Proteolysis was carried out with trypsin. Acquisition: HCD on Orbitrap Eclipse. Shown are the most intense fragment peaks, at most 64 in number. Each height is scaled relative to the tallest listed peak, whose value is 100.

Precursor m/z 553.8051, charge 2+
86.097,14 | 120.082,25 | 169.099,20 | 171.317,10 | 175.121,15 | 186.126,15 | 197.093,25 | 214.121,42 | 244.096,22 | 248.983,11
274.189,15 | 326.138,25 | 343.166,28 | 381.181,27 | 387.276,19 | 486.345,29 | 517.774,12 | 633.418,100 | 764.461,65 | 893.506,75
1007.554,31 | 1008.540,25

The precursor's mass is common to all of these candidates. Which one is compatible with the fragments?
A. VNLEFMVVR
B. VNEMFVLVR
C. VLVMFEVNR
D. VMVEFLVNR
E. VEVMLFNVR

VNEMFVLVR, choice B.

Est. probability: 0.99
Peak labels:
Imm-L/I: 86.097
Imm-F: 120.082
y1: 175.121
a2: 186.126
b2-NH3: 197.093
b2: 214.121
internal NE: 244.096
y2: 274.189
b3-NH3: 326.138
b3: 343.166
y3: 387.276
y4: 486.345
y5: 633.418
y6: 764.461
y7: 893.506
y8: 1007.554